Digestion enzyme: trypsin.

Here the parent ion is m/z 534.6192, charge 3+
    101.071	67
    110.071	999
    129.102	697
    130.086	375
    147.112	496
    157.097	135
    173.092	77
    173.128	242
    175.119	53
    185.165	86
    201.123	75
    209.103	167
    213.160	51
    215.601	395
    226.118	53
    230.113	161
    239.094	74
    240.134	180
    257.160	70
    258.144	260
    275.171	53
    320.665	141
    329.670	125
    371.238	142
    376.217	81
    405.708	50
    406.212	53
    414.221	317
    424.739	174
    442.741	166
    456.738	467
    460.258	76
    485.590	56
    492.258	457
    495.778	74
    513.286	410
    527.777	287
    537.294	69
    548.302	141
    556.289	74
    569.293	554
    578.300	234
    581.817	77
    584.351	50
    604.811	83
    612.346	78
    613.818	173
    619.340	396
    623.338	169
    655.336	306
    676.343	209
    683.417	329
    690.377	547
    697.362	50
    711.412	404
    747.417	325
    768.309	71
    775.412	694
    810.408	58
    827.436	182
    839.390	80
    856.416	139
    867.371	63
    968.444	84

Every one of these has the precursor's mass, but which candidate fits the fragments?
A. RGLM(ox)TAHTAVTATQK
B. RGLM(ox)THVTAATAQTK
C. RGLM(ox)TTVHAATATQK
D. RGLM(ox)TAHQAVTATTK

C
The matched b and y ions number 7 for A, 11 for B, 15 for C and 1 for D.

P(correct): 0.99
What each peak is: 101.071 -> imm. Q; 110.071 -> imm. H; 129.102 -> y1-H2O+; 130.086 -> y1-NH3+; 147.112 -> y1+; 173.092 -> int(AT); 173.128 -> int(TV-CO); 201.123 -> int(TV); 209.103 -> int(HA); 230.113 -> int(TQ); 257.160 -> y2-H2O+; 258.144 -> y2-NH3+; 275.171 -> y2+; 329.670 -> b6-H2O++; 376.217 -> y3+; 405.708 -> y8-NH3++; 414.221 -> y8++; 456.738 -> b8++; 492.258 -> b9++; 513.286 -> precursor-CH4SO+++; 527.777 -> b10++; 548.302 -> y5+; 556.289 -> y11-NH3++; 569.293 -> b11-H2O++; 578.300 -> b11++; 604.811 -> b12-H2O++; 612.346 -> b6-CH4SO+; 613.818 -> b12++; 619.340 -> y6+; 655.336 -> b13-H2O++; 676.343 -> b6+; 690.377 -> y7+; 711.412 -> b7-CH4SO+; 747.417 -> a7+; 775.412 -> b7+; 810.408 -> y8-NH3+; 827.436 -> y8+